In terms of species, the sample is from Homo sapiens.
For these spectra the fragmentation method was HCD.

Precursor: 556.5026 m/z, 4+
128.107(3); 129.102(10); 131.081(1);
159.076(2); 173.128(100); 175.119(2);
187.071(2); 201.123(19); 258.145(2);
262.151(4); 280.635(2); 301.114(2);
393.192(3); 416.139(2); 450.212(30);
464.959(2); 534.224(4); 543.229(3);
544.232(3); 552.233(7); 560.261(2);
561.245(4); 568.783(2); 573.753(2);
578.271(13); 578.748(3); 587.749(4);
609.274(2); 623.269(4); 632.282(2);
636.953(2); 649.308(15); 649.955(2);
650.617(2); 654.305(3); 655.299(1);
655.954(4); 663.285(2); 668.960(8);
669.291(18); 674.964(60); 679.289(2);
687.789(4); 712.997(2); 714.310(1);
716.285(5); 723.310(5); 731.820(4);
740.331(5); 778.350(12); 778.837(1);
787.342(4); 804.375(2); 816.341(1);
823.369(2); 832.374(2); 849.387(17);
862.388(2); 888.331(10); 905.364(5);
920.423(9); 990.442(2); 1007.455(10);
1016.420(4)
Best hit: SLGGGEDKGDGDKSAAEAQGMSR (almost certain)
Elemental formula: C86H143N29O38S; Calculated mass: 2221.9870 Da; Mass error: -2.5 ppm; Backbone bonds with an ion: 16 of 22; Protein match: Complexin-3 (CPLX3, Q8WVH0); Precursor neutral mass: 2221.981 Da
Identified fragments: int(SA-CO) (131.08); int(SA) (159.08); a2 (173.13); y1 (175.12); int(GE) (187.07); b2 (201.12); b3 (258.15); y2 (262.15); y5-H2O^2 (280.64); int(GGGE) (301.11); y3 (393.19); y4 (450.21); y5-H2O (560.26); y5-NH3 (561.25); y5 (578.27); y6-NH3 (632.28); y19^3 (636.95); y6 (649.31); y13^2 (654.31); y20^3 (655.95); y21^3 (674.96); y15-NH3^2 (731.82); y15^2 (740.33); y7 (778.35); b17-H2O^2 (778.84); y16^2 (804.38); b18^2 (823.37); y8 (849.39); y9 (920.42); y10 (1007.46)